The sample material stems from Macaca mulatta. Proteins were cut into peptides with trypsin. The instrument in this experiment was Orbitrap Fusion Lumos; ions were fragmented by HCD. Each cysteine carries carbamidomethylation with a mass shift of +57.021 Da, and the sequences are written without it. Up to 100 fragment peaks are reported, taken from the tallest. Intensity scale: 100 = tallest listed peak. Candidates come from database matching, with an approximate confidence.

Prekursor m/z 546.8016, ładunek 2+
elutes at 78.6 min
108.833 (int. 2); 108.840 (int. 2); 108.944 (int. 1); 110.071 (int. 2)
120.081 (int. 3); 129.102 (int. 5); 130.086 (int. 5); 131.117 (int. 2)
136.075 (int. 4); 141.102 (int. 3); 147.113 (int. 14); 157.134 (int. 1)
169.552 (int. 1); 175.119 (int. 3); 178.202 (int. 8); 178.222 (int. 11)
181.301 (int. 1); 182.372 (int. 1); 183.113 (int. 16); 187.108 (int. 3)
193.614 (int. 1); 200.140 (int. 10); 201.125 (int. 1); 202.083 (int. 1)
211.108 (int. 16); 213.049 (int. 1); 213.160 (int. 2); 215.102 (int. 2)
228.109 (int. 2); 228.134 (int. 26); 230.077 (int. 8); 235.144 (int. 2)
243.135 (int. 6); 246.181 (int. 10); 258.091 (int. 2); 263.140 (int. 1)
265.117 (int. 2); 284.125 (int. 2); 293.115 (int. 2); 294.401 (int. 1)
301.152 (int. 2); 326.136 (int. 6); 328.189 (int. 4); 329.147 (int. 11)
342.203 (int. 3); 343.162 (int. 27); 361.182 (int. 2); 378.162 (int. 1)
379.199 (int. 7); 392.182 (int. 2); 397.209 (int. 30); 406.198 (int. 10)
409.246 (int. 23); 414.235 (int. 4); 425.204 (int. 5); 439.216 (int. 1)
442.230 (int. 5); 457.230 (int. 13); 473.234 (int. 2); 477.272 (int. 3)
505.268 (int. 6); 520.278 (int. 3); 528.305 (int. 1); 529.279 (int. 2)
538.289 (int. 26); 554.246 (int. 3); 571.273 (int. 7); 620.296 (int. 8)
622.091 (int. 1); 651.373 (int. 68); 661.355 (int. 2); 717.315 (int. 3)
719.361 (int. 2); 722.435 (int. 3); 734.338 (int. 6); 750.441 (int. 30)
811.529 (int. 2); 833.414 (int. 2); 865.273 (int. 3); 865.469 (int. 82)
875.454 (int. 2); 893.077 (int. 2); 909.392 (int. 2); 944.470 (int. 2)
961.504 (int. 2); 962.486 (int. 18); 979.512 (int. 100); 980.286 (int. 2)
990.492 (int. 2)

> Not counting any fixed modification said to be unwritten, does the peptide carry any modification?
None to report.

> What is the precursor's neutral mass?
The value is 1091.589 Da, the product of (m/z − 1.00728) and 2.

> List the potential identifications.
INDVLEYVK
P(correct): 0.99

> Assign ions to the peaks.
147.113: y1, 246.181: y2, 409.246: y3, 538.289: y4, 651.373: y5, 750.441: y6, 865.469: y7, 979.512: y8, 228.134: b2, 343.162: b3, 442.230: b4, 129.102: y1-H2O, 130.086: y1-NH3, 520.278: y4-H2O, 961.504: y8-H2O, 962.486: y8-NH3, 211.108: b2-NH3, 326.136: b3-NH3, 425.204: b4-NH3, 200.140: a2, 414.235: a4, 187.108: internal DV-CO, 202.083: internal ND-CO, 213.160: internal VL, 215.102: internal DV, 230.077: internal ND, 235.144: internal YV-CO, 243.135: internal LE, 263.140: internal YV, 265.117: internal EY-CO, 293.115: internal EY, 328.189: internal DVL, 329.147: internal NDV, 342.203: internal VLE, 392.182: internal EYV, 406.198: internal LEY, 457.230: internal DVLE, 505.268: internal VLEY, 136.075: imm(Y)

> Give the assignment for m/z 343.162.
The identity of the m/z 343.162 peak is b3: the first 3 residues (IND), charge 1+.